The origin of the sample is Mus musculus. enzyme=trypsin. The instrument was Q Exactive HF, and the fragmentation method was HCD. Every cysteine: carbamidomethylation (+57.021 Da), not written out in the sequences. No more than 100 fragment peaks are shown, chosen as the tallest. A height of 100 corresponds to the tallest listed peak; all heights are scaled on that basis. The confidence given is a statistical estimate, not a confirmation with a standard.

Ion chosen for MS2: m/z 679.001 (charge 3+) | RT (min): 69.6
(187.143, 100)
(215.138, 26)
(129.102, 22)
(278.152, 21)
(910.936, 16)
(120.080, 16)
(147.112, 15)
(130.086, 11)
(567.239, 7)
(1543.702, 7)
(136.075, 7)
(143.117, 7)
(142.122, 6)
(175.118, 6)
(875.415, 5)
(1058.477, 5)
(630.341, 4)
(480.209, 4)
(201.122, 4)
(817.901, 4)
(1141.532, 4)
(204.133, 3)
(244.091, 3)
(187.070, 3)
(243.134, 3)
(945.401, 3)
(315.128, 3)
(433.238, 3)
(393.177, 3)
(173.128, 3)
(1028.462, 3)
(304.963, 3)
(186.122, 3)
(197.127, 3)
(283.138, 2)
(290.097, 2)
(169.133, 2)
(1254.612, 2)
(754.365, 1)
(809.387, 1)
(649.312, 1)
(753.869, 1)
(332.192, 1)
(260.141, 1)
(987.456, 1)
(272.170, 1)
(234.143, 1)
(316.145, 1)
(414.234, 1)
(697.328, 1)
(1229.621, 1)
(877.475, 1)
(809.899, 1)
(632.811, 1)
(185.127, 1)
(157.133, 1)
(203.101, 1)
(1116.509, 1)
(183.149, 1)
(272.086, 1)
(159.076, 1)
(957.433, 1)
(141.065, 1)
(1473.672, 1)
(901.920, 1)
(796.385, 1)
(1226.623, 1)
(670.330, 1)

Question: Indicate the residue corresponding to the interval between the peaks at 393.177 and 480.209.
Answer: Observed 87.032, residue mass 87.032, matched to serine (S).

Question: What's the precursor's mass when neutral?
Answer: Applying (m/z − 1.00728) × 3 yields 2033.981 Da.

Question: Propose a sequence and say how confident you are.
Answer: TLADQLEGREELLSSDMK
How sure: high

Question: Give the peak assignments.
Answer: y1 = 147.112, y2 = 278.152, y3 = 393.177, y4 = 480.209, y5 = 567.239, y11++ = 632.811, y12++ = 697.328, y13++ = 753.869, y14++ = 817.901, y15++ = 875.415, y16++ = 910.936, b2 = 215.138, y1-H2O = 129.102, y1-NH3 = 130.086, y2-H2O = 260.141, y14-NH3++ = 809.387, y16-H2O++ = 901.920, b2-H2O = 197.127, b7-NH3 = 754.365, a2 = 187.143, int LA-CO = 157.133, int AD-CO = 159.076, int LS-CO = 173.128, int LA = 185.127, int AD = 187.070, int LS = 201.122, int LE = 243.134, int DQ = 244.091, int SSD-H2O = 272.086, int SSD = 290.097, int ADQ = 315.128

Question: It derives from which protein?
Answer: Ribosomal oxygenase 2 (Riox2, Q8CD15), residues 314 to 331.

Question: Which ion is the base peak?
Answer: The peak at m/z 187.143 is a2: the first 2 residues (TL), charge 1+, minus CO.